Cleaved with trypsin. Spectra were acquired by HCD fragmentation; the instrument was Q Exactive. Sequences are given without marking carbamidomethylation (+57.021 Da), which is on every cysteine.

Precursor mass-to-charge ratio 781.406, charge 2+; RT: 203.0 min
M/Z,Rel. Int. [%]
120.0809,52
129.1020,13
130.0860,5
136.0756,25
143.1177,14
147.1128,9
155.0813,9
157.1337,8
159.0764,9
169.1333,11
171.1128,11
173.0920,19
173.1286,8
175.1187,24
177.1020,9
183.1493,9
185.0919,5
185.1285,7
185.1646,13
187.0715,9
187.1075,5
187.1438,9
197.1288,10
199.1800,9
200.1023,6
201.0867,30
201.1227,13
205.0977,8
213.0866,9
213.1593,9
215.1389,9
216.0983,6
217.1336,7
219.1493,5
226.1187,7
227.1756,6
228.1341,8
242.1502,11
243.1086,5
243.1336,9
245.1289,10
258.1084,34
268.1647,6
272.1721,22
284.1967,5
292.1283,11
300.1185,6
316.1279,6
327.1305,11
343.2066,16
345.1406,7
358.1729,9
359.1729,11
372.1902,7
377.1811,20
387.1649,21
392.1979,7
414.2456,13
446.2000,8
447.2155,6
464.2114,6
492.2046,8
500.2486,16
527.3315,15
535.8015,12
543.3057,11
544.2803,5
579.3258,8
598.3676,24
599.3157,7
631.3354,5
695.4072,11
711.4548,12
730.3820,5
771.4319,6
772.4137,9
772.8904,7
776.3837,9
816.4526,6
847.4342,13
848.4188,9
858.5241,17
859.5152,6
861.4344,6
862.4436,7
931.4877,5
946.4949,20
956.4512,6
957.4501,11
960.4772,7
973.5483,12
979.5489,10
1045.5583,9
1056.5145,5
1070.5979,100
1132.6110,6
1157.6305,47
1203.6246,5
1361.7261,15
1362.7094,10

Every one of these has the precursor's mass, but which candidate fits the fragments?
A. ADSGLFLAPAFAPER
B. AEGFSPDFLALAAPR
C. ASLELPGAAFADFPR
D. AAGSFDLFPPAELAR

B
b and y ions matched to peaks: 2 for A, 17 for B, 3 for C and 3 for D.

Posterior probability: 0.99
Fragment annotation: 1070.5979 y10, 120.0809 imm F, 1157.6305 y11, 258.1084 b3, 201.0867 b2, 175.1187 y1, 598.3676 y6, 272.1721 y2, 387.1649 b4-H2O, 173.0920 a2, 858.5241 y8, 343.2066 y3, 1361.7261 y13, 527.3315 y5, 414.2456 y4, 711.4548 y7, 973.5483 y9, 535.8015 y10++, 292.1283 int GFS, 177.1020 int GF-CO, 213.0866 int PD, 159.0764 int EG-CO, 187.0715 int EG, 205.0977 int GF, 157.1337 int LA-CO, 579.3258 y11++, 492.2046 b5, 772.8904 precursor-NH3++, 185.1285 int LA, 300.1185 int SPD, 464.2114 a5, 185.0919 int SP, 544.2803 int PDFLA